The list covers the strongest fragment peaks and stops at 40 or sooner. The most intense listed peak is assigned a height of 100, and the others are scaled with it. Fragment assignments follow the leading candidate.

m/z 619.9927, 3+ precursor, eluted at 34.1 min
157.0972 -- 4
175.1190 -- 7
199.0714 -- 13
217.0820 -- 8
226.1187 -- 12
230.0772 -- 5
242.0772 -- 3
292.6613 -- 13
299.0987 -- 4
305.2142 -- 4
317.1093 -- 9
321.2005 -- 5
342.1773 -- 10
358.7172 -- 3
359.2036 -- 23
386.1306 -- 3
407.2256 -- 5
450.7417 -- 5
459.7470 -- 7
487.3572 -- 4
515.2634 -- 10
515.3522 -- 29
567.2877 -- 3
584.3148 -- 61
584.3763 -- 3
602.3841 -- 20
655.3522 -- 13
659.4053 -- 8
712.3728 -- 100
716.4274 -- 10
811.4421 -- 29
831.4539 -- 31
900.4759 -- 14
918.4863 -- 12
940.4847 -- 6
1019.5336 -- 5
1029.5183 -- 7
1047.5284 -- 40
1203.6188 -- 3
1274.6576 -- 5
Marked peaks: 712.3728 [y7], 584.3148 [y5], 1047.5284 [b8], 831.4539 [b6], 811.4421 [y8], 515.3522 [b2], 359.2036 [y3], 602.3841 [b3], 900.4759 [b7-H2O], 655.3522 [y6], 199.0714 [internal-SE-H2O], 292.6613 [y5++], 918.4863 [b7], 226.1187 [internal-PQ], 716.4274 [b5], 342.1773 [y3-NH3], 317.1093 [internal-SGGD], 659.4053 [b4], 217.0820 [internal-SE], 175.1190 [y1], 1029.5183 [b8-H2O], 940.4847 [y9], 230.0772 [internal-GGD], 1274.6576 [b11], 1019.5336 [a8], 157.0972 [internal-VG], 305.2142 [cleaved tag], 487.3572 [a2], 1203.6188 [b10], 567.2877 [y5-NH3], 584.3763 [b3-H2O]
Match: [+304.2071]-PLSGGDSEVGAPQPSR [0.99]
PTMs: a TMTpro tag on the N-terminus; Calculated monoisotopic mass: 1856.9553 Da; Explained intensity: 92%; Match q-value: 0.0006; Protein: Protein bassoon (Bsn, O88737); Position in protein: 1458-1473; Neutral mass: 1856.956 Da; Stretches of unproven order: P1-L2, P12-Q13, P14-S15

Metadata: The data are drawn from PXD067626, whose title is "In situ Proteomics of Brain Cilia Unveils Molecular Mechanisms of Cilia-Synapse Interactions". The sample was sourced from Mus musculus. The sample: extract: streptavidin-enriched biotinylated proteins; fraction: fraction 4. Enzymatic digestion was performed using trypsin. The method of fragmentation was HCD.